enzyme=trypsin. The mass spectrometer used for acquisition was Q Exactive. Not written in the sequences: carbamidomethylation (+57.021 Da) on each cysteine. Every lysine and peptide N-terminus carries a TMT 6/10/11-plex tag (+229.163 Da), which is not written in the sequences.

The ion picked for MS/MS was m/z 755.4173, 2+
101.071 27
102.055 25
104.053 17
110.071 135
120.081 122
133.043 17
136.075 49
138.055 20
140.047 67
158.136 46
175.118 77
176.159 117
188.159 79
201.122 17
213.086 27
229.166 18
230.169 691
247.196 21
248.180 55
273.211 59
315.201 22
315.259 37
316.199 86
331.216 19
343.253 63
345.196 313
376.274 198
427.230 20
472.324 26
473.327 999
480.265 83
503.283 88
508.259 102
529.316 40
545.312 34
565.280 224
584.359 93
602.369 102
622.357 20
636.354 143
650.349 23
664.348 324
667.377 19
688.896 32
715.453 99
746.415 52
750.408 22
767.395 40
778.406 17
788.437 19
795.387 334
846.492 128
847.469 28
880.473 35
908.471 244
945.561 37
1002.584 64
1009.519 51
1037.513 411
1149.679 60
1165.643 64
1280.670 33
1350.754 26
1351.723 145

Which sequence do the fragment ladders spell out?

The precursor at m/z 755.4173 with charge 2+ has a neutral mass of 1508.820 Da.

y series, reading in from the C-terminus, initial value water plus a proton (19.018):
y1 376.274: +357.256 = K(+229.16)
y2 473.327: +97.053 = P
y3 602.369: +129.042 = E
y4 715.453: +113.084 = L/I
y5 846.492: +131.039 = M
y6 945.561: +99.069 = V
y7 1002.584: +57.023 = G
y8 1165.643: +163.059 = Y
Intact peptide (MH+) less the final y ion: 344.18 = D with the terminal +229.16

The b-ion series, read from the N-terminus, with a start of 1.007 (one proton):
b1 345.196: +344.189 = D with the terminal +229.16
b2 508.259: +163.063 = Y
b3 565.280: +57.021 = G
b4 664.348: +99.068 = V
b5 795.387: +131.039 = M
b6 908.471: +113.084 = L/I
b7 1037.513: +129.042 = E
Last b -> MH+ - H2O (whole peptide): 454.30 = a gap consistent with K(+229.16) + P

This spectrum was matched to DYGVMLEPK, which has a computed mass of 1508.831 Da. Note that the steps do not separate L from I.

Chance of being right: 90%
Matched peaks: 376.274 = y1; 473.327 = y2; 602.369 = y3; 715.453 = y4; 846.492 = y5; 945.561 = y6; 1002.584 = y7; 1165.643 = y8; 345.196 = b1; 508.259 = b2; 565.280 = b3; 664.348 = b4; 795.387 = b5; 908.471 = b6; 1037.513 = b7; 584.359 = y3-H2O; 480.265 = a2; 636.354 = a4; 767.395 = a5; 880.473 = a6; 1009.519 = a7; 746.415 = prec-H2O(2+); 102.055 = immonium E; 104.053 = immonium M; 136.075 = immonium Y; 230.169 = tag ion